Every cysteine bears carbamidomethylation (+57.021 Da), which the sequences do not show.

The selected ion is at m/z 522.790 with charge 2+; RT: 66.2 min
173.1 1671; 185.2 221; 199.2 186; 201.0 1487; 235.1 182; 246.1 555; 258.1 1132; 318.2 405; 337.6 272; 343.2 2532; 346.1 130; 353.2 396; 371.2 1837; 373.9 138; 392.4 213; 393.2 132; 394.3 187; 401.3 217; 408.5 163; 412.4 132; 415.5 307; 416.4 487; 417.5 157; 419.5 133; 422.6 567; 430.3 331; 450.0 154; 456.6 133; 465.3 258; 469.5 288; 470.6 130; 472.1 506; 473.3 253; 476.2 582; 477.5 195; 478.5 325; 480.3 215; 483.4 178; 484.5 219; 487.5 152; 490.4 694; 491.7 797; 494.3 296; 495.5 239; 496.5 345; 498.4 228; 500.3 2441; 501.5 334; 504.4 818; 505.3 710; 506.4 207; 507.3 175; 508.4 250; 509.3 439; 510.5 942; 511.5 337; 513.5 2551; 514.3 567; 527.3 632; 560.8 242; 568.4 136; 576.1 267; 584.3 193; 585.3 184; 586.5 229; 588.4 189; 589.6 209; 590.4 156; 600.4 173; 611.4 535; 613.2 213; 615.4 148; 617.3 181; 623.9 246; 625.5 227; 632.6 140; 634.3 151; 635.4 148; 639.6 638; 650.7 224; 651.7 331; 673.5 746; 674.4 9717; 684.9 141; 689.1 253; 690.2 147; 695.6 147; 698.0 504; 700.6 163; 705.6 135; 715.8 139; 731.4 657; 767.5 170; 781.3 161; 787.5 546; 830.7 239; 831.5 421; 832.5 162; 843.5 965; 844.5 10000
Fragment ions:
173.1: a2+
185.2: y1+
201.0: b2+
258.1: b3+
343.2: a4+
353.2: b4-H2O+
371.2: b4+
430.3: y4+
490.4: a5+
500.3: b5-H2O+
501.5: b5-H2O+ isotope
509.3: y5-H2O+
527.3: y5+
674.4: y6+
787.5: y7+
844.5: y8+
Proposed sequence: TVGIFPTGSR[Label:13C(6)15N(4)] 99%
Monoisotopic mass: 1043.5639 Da
Explained intensity: 56%
Backbone bonds with an ion: 6 of 9
Source protein: 1-acyl-sn-glycerol-3-phosphate acyltransferase (plsC, A0A0H3K8S4)
Taxon: Staphylococcus aureus
Neutral mass: 1043.565 Da

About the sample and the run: Organism: Staphylococcus aureus subsp. aureus str. Newman. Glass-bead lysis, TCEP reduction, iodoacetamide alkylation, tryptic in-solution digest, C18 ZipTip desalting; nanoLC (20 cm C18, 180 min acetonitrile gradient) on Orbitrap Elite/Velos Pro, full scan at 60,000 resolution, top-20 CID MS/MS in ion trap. Protease for the digest: trypsin. Fragmentation type: CID. Low-resolution MS/MS; allow 0.5 m/z on fragment masses.